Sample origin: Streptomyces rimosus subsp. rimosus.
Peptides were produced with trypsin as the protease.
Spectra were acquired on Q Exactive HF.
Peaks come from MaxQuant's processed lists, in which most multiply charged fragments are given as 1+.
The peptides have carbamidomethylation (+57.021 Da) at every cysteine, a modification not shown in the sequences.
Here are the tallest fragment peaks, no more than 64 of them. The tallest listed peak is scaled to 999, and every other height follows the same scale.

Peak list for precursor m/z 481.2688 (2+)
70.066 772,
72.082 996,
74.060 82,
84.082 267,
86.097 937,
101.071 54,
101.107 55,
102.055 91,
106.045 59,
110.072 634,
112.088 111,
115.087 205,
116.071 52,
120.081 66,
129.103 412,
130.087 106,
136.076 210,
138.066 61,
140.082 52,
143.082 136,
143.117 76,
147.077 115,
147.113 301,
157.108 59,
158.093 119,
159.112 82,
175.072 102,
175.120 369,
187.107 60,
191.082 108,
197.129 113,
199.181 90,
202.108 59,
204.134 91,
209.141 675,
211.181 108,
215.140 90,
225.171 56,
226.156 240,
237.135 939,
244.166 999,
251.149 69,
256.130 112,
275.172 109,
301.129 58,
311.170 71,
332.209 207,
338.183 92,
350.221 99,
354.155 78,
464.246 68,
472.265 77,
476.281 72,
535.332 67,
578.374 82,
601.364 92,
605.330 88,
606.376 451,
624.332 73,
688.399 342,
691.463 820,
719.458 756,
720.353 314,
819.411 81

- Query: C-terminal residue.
  K = lysine.

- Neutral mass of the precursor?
  Taking the proton mass 1.00728 off the m/z and then multiplying by 2 gives 960.523 Da.

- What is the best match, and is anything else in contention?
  {"SSVSGVGLAGK": "very strong, 99%"}

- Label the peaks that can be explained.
  72.08: immonium V
86.10: immonium L/I
129.10: y1-H2O+
688.40: y8+
147.11: y1+
84.08: immonium K-NH3
147.08: a2+
256.13: b3-H2O+
275.17: y3+
130.09: y1-NH3+
175.07: b2+
601.36: y7+
204.13: y2+
472.27: prec-H2O++
187.11: y2-NH3+
101.11: immonium K